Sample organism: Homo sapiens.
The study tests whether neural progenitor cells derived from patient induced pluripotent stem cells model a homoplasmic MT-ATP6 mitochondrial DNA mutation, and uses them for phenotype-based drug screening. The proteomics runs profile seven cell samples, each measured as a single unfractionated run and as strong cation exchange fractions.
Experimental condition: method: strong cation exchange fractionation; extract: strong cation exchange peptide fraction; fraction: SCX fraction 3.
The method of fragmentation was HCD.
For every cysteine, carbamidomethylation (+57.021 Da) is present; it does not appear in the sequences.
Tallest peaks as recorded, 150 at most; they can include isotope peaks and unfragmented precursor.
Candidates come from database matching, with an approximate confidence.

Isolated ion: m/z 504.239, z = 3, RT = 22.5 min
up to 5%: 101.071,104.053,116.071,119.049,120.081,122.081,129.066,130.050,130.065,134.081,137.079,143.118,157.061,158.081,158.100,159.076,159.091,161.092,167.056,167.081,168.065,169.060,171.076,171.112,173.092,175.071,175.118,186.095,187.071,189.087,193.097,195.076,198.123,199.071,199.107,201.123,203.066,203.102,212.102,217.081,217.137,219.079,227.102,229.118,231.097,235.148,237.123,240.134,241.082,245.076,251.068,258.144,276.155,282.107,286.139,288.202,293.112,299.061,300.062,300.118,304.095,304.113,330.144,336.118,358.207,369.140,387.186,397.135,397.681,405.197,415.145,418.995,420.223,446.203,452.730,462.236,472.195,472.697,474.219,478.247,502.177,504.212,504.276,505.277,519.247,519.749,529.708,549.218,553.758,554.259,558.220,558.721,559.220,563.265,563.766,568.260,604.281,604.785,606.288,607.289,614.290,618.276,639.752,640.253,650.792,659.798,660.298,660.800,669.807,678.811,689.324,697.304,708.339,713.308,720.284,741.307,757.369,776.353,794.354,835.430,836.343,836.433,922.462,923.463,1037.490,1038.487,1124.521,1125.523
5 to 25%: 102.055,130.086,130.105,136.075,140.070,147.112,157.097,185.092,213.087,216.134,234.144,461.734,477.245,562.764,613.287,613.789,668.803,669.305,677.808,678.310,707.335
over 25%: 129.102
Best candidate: GVETSDSKTEGWSK, confident
Theoretical neutral mass: 1509.6947 Da
Share of listed intensity explained: 68%
Protein match: Splicing factor 45 (RBM17, Q96I25)
Location: 8-21
Neutral mass: 1509.695 Da
Residues the ladder does not order: G1-V2
Matched peaks:
| m/z | ion |
|---|---|
| 102.06 | immonium E |
| 129.10 | a2 |
| 130.09 | y1-NH3 |
| 147.11 | y1 |
| 157.10 | b2 |
| 158.10 | b2 M+1 |
| 159.08 | EG-CO internal |
| 159.09 | immonium W |
| 161.09 | TS-CO internal |
| 169.06 | EG-H2O internal |
| 171.08 | TS-H2O internal |
| 175.07 | SD-CO internal |
| 187.07 | EG internal |
| 189.09 | TS internal |
| 201.12 | VE-CO internal |
| 203.07 | SD internal |
| 203.10 | ET-CO internal |
| 213.09 | ET-H2O internal |
| 216.13 | y2-H2O |
| 217.14 | y2-H2O M+1 |
| 229.12 | VE internal |
| 231.10 | ET internal |
| 234.14 | y2 |
| 235.15 | y2 M+1 |
| 258.14 | a3 |
| 286.14 | b3 |
| 304.11 | TSD internal |
| 387.19 | b4 |
| 420.22 | y3 |
| 452.73 | y8-H2O++ |
| 461.73 | y8++ |
| 462.24 | y8++ M+1 |
| 474.22 | b5 |
| 477.25 | y4 |
| 478.25 | y4 M+1 |
| 519.25 | y9++ |
| 519.75 | y9++ M+1 |
| 553.76 | y10-H2O++ |
| 554.26 | y10-H2O++ M+1 |
| 562.76 | y10++ |
| 563.27 | y10++ M+1 |
| 563.77 | y10++ M+2 |
| 604.28 | y11-H2O++ |
| 604.79 | y11-H2O++ M+1 |
| 606.29 | y5 |
| 607.29 | y5 M+1 |
| 613.29 | y11++ |
| 613.79 | y11++ M+1 |
| 614.29 | y11++ M+2 |
| 668.80 | y12-H2O++ |
| 669.31 | y12-H2O++ M+1 |
| 669.81 | y12-H2O++ M+2 |
| 677.81 | y12++ |
| 678.31 | y12++ M+1 |
| 678.81 | y12++ M+2 |
| 689.32 | y6-H2O |
| 707.34 | y6 |
| 708.34 | y6 M+1 |
| 835.43 | y7 |
| 836.43 | y7 M+1 |
| 922.46 | y8 |
| 923.46 | y8 M+1 |
| 1037.49 | y9 |
| 1038.49 | y9 M+1 |
| 1124.52 | y10 |
| 1125.52 | y10 M+1 |